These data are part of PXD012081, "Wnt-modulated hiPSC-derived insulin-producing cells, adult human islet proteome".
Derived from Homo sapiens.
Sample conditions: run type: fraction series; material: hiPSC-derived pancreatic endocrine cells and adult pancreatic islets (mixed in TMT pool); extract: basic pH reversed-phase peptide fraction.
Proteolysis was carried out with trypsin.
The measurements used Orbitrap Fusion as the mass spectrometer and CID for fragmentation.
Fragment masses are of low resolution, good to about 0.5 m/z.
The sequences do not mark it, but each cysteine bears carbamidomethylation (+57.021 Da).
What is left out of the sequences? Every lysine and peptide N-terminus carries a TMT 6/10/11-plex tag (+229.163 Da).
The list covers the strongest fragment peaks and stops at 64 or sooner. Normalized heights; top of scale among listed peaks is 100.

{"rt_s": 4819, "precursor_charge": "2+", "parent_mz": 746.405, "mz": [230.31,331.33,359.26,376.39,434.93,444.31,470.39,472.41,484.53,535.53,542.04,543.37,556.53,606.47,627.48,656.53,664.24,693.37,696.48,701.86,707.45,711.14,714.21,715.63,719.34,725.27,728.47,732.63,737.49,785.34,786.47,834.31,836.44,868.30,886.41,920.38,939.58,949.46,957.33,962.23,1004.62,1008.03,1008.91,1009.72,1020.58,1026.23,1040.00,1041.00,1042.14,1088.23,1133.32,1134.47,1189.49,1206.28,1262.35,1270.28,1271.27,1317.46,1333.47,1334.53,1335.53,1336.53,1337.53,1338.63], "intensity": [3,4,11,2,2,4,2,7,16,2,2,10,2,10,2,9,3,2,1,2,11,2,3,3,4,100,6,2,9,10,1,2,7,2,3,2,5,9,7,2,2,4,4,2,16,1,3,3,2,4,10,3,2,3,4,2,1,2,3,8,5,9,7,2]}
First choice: EIALETAMTQR
Posterior probability: 99%
Mods: only the fixed ones
Chemical formula: C60[13C]4H111N16[15N]O21S
Calculated monoisotopic mass: 1490.7966 Da
Source protein: Tyrosine-protein phosphatase non-receptor type 13 (PTPN13, Q12923)
Position in protein: 523-533
Protein's organism: Homo sapiens
Neutral mass: 1490.795 Da
Residues whose order the peaks leave open: A7-T9, Q10-R11
Peak annotations: y9 1020.58 | b1 359.26 | y6 707.45 | b3 543.37 | b5 785.34 | y5 606.47 | precursor-H2O^2 737.49 | b4 656.53 | y8 949.46 | b2 472.41 | y7 836.44 | b7-H2O 939.58 | a2 444.31 | a1 331.33 | b6 886.41 | b9 1189.49 | b5 13C 786.47